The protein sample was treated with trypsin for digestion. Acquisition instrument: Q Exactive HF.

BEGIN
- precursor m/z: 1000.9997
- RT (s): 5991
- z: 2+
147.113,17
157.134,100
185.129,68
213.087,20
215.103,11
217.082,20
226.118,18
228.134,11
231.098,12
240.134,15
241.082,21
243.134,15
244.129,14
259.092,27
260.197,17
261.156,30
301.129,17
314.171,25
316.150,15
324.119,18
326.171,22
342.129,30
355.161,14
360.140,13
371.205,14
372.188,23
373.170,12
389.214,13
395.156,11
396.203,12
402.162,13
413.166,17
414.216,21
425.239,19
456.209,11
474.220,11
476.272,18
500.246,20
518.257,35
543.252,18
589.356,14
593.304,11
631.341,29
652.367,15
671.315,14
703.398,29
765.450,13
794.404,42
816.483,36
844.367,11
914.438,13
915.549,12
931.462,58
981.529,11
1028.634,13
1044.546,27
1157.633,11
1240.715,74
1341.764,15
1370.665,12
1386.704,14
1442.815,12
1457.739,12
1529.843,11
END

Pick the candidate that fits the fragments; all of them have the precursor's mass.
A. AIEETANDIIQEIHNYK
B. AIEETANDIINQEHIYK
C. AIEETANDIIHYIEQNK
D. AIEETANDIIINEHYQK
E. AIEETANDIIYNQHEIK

C, namely AIEETANDIIHYIEQNK. Matched b and y ions by option: 9 for A, 9 for B, 15 for C, 9 for D and 10 for E.

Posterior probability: 99%
What each peak is:
mz,ion
147.11,y1
261.16,y2
389.21,y3
518.26,y4
631.34,y5
794.40,y6
931.46,y7
1044.55,y8
1157.63,y9
1386.70,y11
1457.74,y12
185.13,b2
314.17,b3
844.37,b8
1370.67,b12
244.13,y2-17
371.21,y3-18
372.19,y3-17
500.25,y4-18
914.44,y7-17
157.13,a2
213.09,int ET-18
231.10,int ET
241.08,int EE-18
243.13,int IE
259.09,int EE
301.13,int HY
342.13,int EET-18
360.14,int EET
402.16,int TAND
414.22,int IHY
543.25,int HYIE